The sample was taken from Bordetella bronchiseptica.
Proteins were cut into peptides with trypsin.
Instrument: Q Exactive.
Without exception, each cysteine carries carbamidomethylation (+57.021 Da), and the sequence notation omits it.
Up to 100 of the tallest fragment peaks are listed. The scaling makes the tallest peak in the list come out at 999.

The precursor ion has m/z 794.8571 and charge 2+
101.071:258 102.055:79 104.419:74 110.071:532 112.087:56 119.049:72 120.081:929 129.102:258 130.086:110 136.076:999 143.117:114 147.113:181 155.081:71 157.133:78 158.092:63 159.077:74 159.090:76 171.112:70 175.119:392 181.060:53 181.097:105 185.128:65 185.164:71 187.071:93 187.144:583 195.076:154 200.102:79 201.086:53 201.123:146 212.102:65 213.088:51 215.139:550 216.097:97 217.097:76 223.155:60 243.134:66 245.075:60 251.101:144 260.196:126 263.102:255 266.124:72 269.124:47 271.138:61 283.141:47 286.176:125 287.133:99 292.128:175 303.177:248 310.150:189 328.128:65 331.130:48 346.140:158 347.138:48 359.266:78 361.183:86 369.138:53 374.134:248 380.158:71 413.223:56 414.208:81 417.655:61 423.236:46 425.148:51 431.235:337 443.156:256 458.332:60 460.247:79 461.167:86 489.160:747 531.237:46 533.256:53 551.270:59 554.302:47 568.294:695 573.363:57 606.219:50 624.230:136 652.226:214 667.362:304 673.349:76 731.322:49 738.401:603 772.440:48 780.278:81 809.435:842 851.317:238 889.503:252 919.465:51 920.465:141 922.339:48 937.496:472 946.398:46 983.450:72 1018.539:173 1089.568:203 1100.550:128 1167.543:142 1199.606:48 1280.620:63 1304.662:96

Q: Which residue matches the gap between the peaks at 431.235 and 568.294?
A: The step is 137.059; histidine (H) has residue mass 137.059 and matches it.

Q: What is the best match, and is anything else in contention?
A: [-17.0265]-QDFDYQAAVHQGAR
Confidence: high

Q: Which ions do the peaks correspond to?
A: 175.119: y1, 303.177: y3, 431.235: y4, 568.294: y5, 667.362: y6, 738.401: y7, 809.435: y8, 937.496: y9, 1100.550: y10, 374.134: b3, 489.160: b4, 652.226: b5, 780.278: b6, 851.317: b7, 158.092: y1-NH3, 413.223: y4-H2O, 414.208: y4-NH3, 551.270: y5-NH3, 920.465: y9-NH3, 346.140: a3, 461.167: a4, 624.230: a5, 143.117: int AV-CO, 171.112: int AV, 200.102: int QA, 263.102: int DF, 266.124: int HQ, 271.138: int QAA, 292.128: int YQ, 101.071: immonium Q, 110.071: immonium H, 112.087: immonium R-NH3, 120.081: immonium F, 136.076: immonium Y
Probable second peptide in the scan: TLASQAEGSTADVVLK [z=2] - 147.113: y1, 215.139: b2, 260.196: y2, 286.176: b3, 359.266: y3, 458.332: y4, 573.363: y5, 889.503: y9, 1018.539: y10, 1304.662: y13